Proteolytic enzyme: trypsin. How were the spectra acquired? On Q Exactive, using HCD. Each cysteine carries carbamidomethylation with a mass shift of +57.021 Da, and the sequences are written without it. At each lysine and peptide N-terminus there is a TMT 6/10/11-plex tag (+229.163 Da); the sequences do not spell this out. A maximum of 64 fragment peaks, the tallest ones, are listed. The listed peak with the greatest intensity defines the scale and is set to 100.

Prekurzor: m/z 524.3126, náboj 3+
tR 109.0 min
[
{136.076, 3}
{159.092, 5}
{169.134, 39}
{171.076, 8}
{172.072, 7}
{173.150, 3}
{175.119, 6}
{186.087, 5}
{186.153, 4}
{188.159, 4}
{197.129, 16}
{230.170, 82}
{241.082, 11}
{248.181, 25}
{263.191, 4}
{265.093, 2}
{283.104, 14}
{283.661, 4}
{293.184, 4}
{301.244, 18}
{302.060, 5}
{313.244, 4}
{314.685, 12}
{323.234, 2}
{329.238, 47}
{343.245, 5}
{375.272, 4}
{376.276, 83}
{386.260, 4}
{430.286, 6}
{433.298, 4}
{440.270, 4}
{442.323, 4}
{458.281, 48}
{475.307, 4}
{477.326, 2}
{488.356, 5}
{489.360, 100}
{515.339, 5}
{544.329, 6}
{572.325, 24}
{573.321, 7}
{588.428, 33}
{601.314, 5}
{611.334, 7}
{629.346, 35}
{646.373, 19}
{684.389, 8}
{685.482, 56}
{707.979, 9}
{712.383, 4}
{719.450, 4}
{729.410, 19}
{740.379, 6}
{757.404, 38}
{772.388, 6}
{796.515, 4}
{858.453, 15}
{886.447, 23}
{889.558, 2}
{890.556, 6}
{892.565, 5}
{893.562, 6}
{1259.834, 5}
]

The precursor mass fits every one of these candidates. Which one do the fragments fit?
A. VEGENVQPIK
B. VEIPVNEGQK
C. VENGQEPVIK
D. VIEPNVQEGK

C

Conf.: high
Peak assignments: 376.276: y1; 489.360: y2; 588.428: y3; 685.482: y4; 343.245: y4(2+); 329.238: b1; 458.281: b2; 572.325: b3; 629.346: b4; 757.404: b5; 886.447: b6; 796.515: y5-H2O; 440.270: b2-H2O; 611.334: b4-H2O; 740.379: b5-NH3; 301.244: a1; 430.286: a2; 544.329: a3; 729.410: a5; 858.453: a6; 169.134: int(PV-CO); 172.072: int(NG); 186.087: int(GQ); 197.129: int(PV); 230.170: tag ion